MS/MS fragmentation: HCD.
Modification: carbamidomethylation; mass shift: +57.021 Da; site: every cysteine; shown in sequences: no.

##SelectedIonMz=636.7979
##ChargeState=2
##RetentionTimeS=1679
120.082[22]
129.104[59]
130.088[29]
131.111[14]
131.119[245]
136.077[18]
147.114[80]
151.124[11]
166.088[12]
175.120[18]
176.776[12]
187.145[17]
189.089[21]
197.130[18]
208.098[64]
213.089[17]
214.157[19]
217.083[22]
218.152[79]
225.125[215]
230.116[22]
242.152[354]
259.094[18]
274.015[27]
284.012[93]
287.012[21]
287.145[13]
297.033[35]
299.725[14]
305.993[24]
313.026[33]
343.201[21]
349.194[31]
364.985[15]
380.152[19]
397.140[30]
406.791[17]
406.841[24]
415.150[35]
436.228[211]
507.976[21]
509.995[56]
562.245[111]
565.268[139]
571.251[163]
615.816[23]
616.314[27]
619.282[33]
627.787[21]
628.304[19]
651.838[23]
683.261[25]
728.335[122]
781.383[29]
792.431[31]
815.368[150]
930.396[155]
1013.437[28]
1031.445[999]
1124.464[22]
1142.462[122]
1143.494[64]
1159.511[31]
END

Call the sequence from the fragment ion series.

With a charge of 2+, the precursor at m/z 636.7979 amounts to 1271.581 Da as a neutral molecule.

y ions: C-terminus first, starting mass water plus a proton (19.018):
y1 147.114: +128.096 = K
y2 218.152: +71.038 = A
y3 349.194: +131.042 = M
y4 436.228: +87.034 = S
y5 565.268: +129.040 = E
y6 728.335: +163.067 = Y
y7 815.368: +87.033 = S
y8 930.396: +115.028 = D
y9 1031.445: +101.049 = T
y10 1159.511: +128.066 = Q
Last y -> MH+ (whole peptide): 113.08 = L/I

b series | from N-terminus | start H+ (1.007):
b2 242.152: +241.145 = a gap consistent with L/I + Q
b3 343.201: +101.049 = T

The peptide IQTDSYESMAK is the match, with a theoretical mass of 1271.570 Da. Caveat: nothing in these steps tells L from I.

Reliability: very high, 99%
Ion assignments:
129.104 y1-H2O
130.088 y1-NH3
136.077 immonium Y
147.114 y1
189.089 internal-TD-CO
214.157 a2
217.083 internal-TD
218.152 y2
225.125 b2-NH3
230.116 internal-QT
242.152 b2
343.201 b3
349.194 y3
380.152 internal-SYE
436.228 y4
565.268 y5
571.251 y10-H2O²⁺
627.787 prec-H2O²⁺
728.335 y6
815.368 y7
930.396 y8
1013.437 y9-H2O
1031.445 y9
1159.511 y10